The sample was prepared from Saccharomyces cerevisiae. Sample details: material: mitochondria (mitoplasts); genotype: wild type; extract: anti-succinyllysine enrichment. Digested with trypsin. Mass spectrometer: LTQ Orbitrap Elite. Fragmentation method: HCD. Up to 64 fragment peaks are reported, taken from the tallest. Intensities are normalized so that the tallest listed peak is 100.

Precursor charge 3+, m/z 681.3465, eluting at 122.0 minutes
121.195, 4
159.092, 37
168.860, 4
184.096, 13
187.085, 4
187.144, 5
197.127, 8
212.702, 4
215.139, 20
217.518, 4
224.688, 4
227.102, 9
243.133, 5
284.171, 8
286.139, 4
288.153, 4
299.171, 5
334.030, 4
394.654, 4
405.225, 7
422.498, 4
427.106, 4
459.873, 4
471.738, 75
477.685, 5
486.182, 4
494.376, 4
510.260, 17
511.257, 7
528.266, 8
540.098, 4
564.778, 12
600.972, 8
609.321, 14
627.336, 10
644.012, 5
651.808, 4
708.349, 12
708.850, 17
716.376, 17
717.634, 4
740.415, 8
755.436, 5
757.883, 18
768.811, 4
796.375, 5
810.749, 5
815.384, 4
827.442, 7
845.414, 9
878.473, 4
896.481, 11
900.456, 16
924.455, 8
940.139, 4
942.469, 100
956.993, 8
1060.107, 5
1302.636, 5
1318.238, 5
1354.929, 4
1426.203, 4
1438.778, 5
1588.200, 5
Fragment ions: 159.09 = imm. W | 215.14 = a2 | 227.10 = int. PE | 243.13 = b2 | 284.17 = y2 | 286.14 = int. GK[Succinyl] | 288.15 = int. LSS | 405.23 = b7-H2O++ | 471.74 = y8++ | 510.26 = b4-H2O | 528.27 = b4 | 564.78 = y9++ | 609.32 = b5-H2O | 627.34 = b5 | 651.81 = y11++ | 708.35 = y12++ | 708.85 = y12++ 13C | 716.38 = y6 | 740.42 = b6 | 757.88 = y13++ | 827.44 = b7 | 845.41 = y7 | 896.48 = b8-H2O | 900.46 = y15++ | 924.46 = y8-H2O | 942.47 = y8 | 956.99 = y16++
Sequences that fit:
#1 ELGK[Succinyl]VLSSWPEGFEVHK - 0.99
Mods: succinylation on K4; Precursor error: +1.0 ppm; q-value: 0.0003; Protein: 2-oxoglutarate dehydrogenase, mitochondrial (KGD1, P20967); Residues: 611-627; Species: Saccharomyces cerevisiae; Precursor neutral mass: 2041.018 Da; Order not fixed by the main ion series: G3-K4, G12-V15, H16-K17